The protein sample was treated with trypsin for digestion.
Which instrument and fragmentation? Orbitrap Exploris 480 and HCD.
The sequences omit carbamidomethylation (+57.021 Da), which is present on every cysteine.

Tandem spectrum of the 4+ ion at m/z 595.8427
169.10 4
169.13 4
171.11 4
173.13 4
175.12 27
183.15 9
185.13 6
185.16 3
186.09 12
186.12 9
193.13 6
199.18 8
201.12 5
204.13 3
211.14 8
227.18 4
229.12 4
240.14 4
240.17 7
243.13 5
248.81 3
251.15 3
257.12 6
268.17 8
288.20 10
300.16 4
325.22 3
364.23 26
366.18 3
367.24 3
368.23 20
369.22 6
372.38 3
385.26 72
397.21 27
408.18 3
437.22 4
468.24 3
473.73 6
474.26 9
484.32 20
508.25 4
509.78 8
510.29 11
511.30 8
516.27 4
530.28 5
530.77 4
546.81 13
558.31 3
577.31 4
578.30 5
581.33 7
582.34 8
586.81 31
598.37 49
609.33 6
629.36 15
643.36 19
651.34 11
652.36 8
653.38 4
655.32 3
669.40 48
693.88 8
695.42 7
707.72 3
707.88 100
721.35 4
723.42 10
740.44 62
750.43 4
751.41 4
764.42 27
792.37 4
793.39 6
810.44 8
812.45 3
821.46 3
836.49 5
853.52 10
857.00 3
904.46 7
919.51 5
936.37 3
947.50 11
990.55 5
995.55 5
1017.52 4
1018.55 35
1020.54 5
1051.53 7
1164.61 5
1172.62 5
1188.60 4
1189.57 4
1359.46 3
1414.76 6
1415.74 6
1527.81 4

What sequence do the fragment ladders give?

Charge 4+ and m/z 595.8427 put the neutral mass of the precursor at 2379.342 Da.

y series | from C-terminus | start H2O + H+ (19.018):
y1 175.12: +156.10 = R
y2 288.20: +113.08 = L/I
y3 385.26: +97.06 = P
y4 484.32: +99.06 = V
y5 598.37: +114.05 = N
y6 669.40: +71.03 = A
y7 740.44: +71.04 = A
y8 853.52: +113.08 = L/I
From the last y ion up to MH+: 1526.83 = a stretch that the mass alone does not identify

With a proton (1.007) as the starting point, the b ladder from the N-terminus reads:
b2 227.18: +226.17 = a gap consistent with L/I + L/I
b3 364.23: +137.05 = H
b4 511.30: +147.07 = F
b5 582.34: +71.04 = A
b6 695.42: +113.08 = L/I
b7 810.44: +115.02 = D
b8 947.50: +137.06 = H
b9 1018.55: +71.05 = A
b11 1172.62: +154.07 = a gap consistent with G + P
b13 1414.76: +242.14 = a gap consistent with E + L/I, or K + N

b 1414.76 plus y 853.52 differs from the neutral mass plus two protons by 113.08 = L/I

Together the steps give {226.17}HFALDHA{154.07}{242.14}LLAANVPLR, with each open stretch written as its mass. Each L may be isoleucine.

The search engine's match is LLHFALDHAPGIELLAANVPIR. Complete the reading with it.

- LL: calculated 226.168, observed 226.17
- PG: calculated 154.074, observed 154.07
- IE: calculated 242.127, observed 242.14
Whole peptide: calculated 2379.343 Da, measured 2379.342.

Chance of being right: 99%
Peak annotations: {"169.10": "int. AP", "171.11": "int. GI", "175.12": "y1", "183.15": "int. PI-CO", "185.13": "int. AL", "186.09": "int. AN", "193.13": "y3^2", "199.18": "a2", "201.12": "int. LD-CO", "211.14": "int. PI", "227.18": "b2", "229.12": "int. LD", "243.13": "int. IE", "251.15": "int. LH", "257.12": "int. AAN", "268.17": "int. PGI", "288.20": "y2", "300.16": "int. ALD", "364.23": "b3", "368.23": "y3-NH3", "385.26": "y3", "397.21": "int. PGIE", "437.22": "int. ALDH", "474.26": "b8^2", "484.32": "y4", "509.78": "b9^2", "511.30": "b4", "558.31": "b10^2", "582.34": "b5", "586.81": "b11^2", "598.37": "y5", "643.36": "b12^2", "669.40": "y6", "695.42": "b6", "707.88": "b13^2", "723.42": "y7-NH3", "740.44": "y7", "764.42": "b14^2", "810.44": "b7", "836.49": "y8-NH3", "853.52": "y8", "919.51": "a8", "947.50": "b8", "990.55": "a9", "1018.55": "b9", "1172.62": "b11", "1414.76": "b13"}